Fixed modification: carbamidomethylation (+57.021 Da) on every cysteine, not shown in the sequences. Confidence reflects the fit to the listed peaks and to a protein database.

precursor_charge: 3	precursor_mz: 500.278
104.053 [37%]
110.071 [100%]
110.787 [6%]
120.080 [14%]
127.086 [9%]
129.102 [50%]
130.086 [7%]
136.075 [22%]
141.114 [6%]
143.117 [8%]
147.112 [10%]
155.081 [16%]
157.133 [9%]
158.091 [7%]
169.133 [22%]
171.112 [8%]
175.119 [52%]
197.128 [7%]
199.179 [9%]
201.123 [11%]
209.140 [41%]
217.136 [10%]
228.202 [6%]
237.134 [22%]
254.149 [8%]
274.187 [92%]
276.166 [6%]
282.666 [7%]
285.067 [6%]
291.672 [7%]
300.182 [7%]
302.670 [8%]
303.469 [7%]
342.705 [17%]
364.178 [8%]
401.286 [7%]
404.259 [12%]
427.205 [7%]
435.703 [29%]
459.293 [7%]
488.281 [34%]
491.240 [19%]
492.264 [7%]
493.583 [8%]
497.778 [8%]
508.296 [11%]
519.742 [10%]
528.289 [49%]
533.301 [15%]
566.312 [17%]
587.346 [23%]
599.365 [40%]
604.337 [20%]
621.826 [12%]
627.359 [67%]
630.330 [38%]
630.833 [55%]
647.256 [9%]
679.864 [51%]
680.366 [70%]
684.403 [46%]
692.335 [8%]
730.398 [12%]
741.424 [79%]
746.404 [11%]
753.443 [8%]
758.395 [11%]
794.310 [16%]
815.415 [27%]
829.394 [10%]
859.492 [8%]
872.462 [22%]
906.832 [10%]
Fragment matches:
- imm(M), 104.053
- y1-NH3, 158.091
- y1, 175.119
- int(GPV), 254.149
- y2, 274.187
- y6++, 342.705
- y4, 488.281
- b5, 528.289
- y5, 587.346
- a6, 599.365
- b6, 627.359
- y6, 684.403
- a7, 730.398
- y7, 741.424
- b7, 758.395
- b8, 815.415
- y8, 872.462
Proposed sequence: GRVSQVMGPVVDVR
Posterior probability: 99%
Formula: C63H111N21O19S
Cleavages seen: 8 of 13
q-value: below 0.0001
Observed mass: 1497.812 Da
Residues the ladder does not order: G1-Q5, V11-D12

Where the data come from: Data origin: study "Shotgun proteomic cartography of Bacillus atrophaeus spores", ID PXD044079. The origin of the sample is Bacillus atrophaeus ATCC 9372. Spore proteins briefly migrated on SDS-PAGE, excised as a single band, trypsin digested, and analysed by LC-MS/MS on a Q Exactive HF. Digest: trypsin. Acquired on Q Exactive HF.